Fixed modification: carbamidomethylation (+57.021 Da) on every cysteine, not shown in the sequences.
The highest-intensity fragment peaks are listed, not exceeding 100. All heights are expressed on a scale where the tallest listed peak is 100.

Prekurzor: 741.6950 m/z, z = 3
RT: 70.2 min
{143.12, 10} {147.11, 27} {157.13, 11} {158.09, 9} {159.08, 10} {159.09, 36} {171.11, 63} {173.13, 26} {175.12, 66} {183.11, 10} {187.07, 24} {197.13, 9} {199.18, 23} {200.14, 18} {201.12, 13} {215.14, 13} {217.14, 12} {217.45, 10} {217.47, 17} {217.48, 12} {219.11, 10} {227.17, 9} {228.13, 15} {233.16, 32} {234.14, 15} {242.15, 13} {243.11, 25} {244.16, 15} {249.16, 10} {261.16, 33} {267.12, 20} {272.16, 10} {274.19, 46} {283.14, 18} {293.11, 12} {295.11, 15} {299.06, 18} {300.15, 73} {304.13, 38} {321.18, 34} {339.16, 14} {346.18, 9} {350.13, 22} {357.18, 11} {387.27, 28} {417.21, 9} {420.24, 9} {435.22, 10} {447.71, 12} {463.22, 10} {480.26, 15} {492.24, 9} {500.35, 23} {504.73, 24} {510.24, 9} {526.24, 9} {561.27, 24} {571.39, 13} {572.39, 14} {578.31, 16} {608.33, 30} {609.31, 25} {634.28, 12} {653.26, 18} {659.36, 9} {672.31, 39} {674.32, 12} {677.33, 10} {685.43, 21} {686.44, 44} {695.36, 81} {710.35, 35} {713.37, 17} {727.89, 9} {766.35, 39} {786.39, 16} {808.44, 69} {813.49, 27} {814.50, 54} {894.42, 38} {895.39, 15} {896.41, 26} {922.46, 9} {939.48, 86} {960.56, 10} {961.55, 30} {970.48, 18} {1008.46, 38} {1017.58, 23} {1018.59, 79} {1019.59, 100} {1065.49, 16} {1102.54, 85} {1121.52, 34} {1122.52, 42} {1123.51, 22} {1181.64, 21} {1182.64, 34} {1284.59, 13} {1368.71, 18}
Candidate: NQDHSALQNLYMLSSTVSSK (0.99)
Modified residues: none | Molecular formula: C93H151N27O34S | Calculated mass: 2222.0637 Da | Mass error: -0.3 ppm | Explained intensity: 29% | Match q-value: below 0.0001 | Source protein: PGM2 protein (PGM2, A6QQ11) | Position in protein: 378-397 | Taxon: Bos taurus | Measured neutral mass: 2222.063 Da
Peak assignments:
y1 147.11
y2 234.14
b2 243.11
internal SAL 272.16
y3 321.18
y4 420.24
b8++ 447.71
b9++ 504.73
b10++ 561.27
y6 608.33
b6 653.26
y7 695.36
b7 766.35
y8 808.44
y9-NH3 922.46
y9 939.48
b9 1008.46
y10 1102.54
b10 1121.52
b10 13C 1122.52
b11 1284.59
Likely also present: LGEYGFQNALIVR (2+, m/z 740.40): b2 171.11, y1 175.12, y2 274.19, b3 300.15, y3 387.27, b4 463.22, y4 500.35, y5 571.39, y7 813.49, y8 960.56, y9 1017.58

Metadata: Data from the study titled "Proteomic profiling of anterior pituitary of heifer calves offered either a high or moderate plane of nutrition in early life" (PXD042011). The specimen is from Bos taurus. Enzymatic digestion was performed using trypsin. Instrument: Q Exactive HF (fragmentation by HCD).